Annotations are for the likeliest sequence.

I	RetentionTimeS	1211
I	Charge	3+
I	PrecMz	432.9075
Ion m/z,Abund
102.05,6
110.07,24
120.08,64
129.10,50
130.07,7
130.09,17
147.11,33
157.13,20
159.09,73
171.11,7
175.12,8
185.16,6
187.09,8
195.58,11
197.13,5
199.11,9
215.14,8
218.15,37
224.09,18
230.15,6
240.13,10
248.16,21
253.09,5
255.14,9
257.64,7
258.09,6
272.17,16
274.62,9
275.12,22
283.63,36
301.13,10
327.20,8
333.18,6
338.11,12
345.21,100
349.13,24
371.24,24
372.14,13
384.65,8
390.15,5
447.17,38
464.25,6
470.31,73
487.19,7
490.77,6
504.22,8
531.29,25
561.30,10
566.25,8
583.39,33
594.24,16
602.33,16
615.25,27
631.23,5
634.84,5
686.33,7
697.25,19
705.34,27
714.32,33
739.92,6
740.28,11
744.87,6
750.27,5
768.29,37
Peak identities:
175.12 → y1 +R
272.17 → y2 +P
371.24 → y3 +V
470.31 → y4 +V
583.39 → y5 +L
301.13 → b2 +YH
487.19 → b4 +GE
615.25 → b5 +Q
714.32 → b6 +V
255.14 → y2-17
686.33 → a6
102.05 → imm. E
110.07 → imm. H
Hits: {"YHGEQVLVVPR": "very strong"}
Modifications: none | Precursor mass error: +1.6 ppm | Bond coverage: 8 of 10 | Protein match: Phosphoesterase (Amuc_2046, B2UP85) | Location: 4-14 | Protein's organism: Akkermansia muciniphila | Order not shown by the fragments: Y1-H2, G3-E4
Another precursor seems to contribute: HHDGFCAWPTK (3+, m/z 433.53): y1 147.11, y2 248.16, b2 275.12, y3 345.21, b3 390.15, b4 447.17, y4 531.29, b5 594.24, y5 602.33, b6 697.25, y6 705.34, b7 768.29

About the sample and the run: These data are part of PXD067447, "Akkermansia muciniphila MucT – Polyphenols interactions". The sample under study is from Akkermansia muciniphila ATCC BAA-835. The sample: strain: MucT (ATCC BAA-835); material: cells; medium: basal medium; treatment: vehicle control; time: 12 h. The digest was prepared with trypsin. MS2 spectra: HCD, acquired on Orbitrap Exploris 480.